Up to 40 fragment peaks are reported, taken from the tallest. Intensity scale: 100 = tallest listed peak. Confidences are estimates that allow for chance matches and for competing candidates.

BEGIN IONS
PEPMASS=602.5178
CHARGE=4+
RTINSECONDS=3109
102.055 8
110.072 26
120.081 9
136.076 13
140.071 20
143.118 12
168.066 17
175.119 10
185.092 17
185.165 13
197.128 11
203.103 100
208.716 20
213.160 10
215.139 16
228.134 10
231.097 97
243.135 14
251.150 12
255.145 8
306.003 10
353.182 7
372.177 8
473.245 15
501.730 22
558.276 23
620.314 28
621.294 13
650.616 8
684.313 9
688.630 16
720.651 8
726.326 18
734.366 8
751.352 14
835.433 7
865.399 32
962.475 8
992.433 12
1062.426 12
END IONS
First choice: TEINSDDHQHDIHNMFSNPR (secure)
Calculated monoisotopic mass: 2406.0407 Da | Intensity explained: 69% | Backbone bonds with an ion: 11 of 19 | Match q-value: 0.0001 | Precursor neutral mass: 2406.042 Da
Identified fragments:
ion	m/z
immonium E	102.055
immonium H	110.072
immonium F	120.081
y1	175.119
a2	203.103
internal EI-CO	215.139
internal IN	228.134
b2	231.097
internal EI	243.135
internal IH	251.150
y2-NH3	255.145
y4	473.245
y8++	501.730
y9++	558.276
y5	620.314
y16+++	650.616
y11++	684.313
y17+++	688.630
y18+++	726.326
y6	751.352
y7	865.399

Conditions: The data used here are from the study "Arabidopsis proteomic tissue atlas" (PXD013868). The sample comes from Arabidopsis thaliana. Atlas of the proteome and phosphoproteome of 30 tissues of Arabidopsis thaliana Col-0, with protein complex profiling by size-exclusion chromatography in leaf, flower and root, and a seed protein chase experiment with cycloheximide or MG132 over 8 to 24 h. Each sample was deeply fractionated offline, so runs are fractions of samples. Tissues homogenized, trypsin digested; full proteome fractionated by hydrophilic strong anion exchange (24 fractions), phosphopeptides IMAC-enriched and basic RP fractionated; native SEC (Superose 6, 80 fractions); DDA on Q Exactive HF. Sample conditions: strain: Columbia-0; genotype: wild type. The digestion used trypsin. Fragment spectra were generated by HCD and measured on Q Exactive HF.